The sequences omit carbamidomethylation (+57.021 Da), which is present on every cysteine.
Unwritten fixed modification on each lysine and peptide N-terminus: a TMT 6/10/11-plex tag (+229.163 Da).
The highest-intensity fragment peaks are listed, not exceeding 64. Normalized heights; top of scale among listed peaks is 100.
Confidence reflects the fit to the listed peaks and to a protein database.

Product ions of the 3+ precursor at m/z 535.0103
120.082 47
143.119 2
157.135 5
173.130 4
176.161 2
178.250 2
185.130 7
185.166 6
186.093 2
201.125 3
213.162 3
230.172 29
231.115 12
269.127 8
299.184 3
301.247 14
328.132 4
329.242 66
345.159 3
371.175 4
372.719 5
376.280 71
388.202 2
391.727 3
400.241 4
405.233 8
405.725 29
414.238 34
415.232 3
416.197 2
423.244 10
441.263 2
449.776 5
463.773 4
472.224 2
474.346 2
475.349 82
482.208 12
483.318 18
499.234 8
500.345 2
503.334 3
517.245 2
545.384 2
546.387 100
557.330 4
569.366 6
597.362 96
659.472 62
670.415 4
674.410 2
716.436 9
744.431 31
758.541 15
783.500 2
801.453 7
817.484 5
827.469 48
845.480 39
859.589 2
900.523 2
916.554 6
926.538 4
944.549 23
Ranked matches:
1. VPGNFTVIAVK, probability 0.99
Calculated mass: 1601.9911 Da
Mass error: +11.2 ppm
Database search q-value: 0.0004
Protein match: DNA repair protein RadA (radA, B8G1T4)
Residues: 427-437
Organism: Desulfitobacterium hafniense
Order taken from the database: P2-G3
Fragment annotation:
y3+: 546.387
b4+: 597.362
y2+: 475.349
y1+: 376.280
b1+: 329.242
y4+: 659.472
b6-H2O+: 827.469
F immonium: 120.082
b6+: 845.480
b5+: 744.431
tag ion: 230.172
b7+: 944.549
b3+: 483.318
y5+: 758.541
a1+: 301.247
a5+: 716.436
int PGN: 269.127
int IA: 185.130
a4+: 569.366
a7+: 916.554
int VI-CO: 185.166
a6+: 817.484
int IA-CO: 157.135
int TV-CO: 173.130
b7-H2O+: 926.538
int VI: 213.162
int TV: 201.125
int PGNFT: 517.245
y6+: 859.589
int PGNF: 416.197

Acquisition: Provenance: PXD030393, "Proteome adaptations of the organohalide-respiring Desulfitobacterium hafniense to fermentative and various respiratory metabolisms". The sample was sourced from Desulfitobacterium hafniense DCB-2. Sample conditions: strain: DCB-2; material: cells; extract: OFF-Gel peptide fraction; fraction: 12. Enzyme: trypsin. Which instrument and fragmentation? Orbitrap Fusion Lumos and HCD.